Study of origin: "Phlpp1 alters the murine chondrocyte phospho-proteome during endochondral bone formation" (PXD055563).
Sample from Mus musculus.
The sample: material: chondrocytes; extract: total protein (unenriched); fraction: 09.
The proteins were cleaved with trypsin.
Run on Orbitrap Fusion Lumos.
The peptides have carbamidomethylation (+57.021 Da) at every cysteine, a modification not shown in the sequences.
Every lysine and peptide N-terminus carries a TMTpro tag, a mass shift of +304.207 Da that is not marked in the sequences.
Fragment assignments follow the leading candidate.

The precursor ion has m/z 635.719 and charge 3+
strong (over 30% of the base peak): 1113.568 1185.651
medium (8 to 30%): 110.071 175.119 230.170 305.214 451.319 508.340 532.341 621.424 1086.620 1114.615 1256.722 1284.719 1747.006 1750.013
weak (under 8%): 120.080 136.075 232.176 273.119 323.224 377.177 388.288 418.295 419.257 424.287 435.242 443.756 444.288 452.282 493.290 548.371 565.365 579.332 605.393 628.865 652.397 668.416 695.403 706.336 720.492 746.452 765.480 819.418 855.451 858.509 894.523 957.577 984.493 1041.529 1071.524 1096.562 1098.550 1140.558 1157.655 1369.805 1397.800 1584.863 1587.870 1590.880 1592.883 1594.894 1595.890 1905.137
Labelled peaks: 451.319 (y1 +K), 508.340 (y2 +G), 621.424 (y3 +L), 720.492 (y4 +V), 443.756 (b5^2), 493.290 (b6^2 +V), 1114.615 (b7 +E), 1185.651 (b8 +A), 1284.719 (b9 +V), 1397.800 (b10 +L), 435.242 (b5-NH3^2), 1086.620 (a7), 1157.655 (a8), 1256.722 (a9), 1369.805 (a10), 1905.137 (parent), 305.214 (intact tag)
Top hit: RPEQAVEAVLGK
Reliability: 0.99
PTMs: only the fixed ones | Formula: C72[13C]14H147N19[15N]4O24 | Explained intensity: 35% | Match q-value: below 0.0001 | From protein: Lethal(2) giant larvae protein homolog 1 (Llgl1, Q80Y17) | Residues: 768-779 | Species: Mus musculus | Residues the ladder does not order: R1-A5
Likely interfering peptide: FLSLESDR, 2+, precursor 635.85. Ions: 175.119 (y1), 377.177 (y3), 565.365 (b2), 652.397 (b3), 706.336 (y6), 765.480 (b4), 819.418 (y7), 894.523 (b5)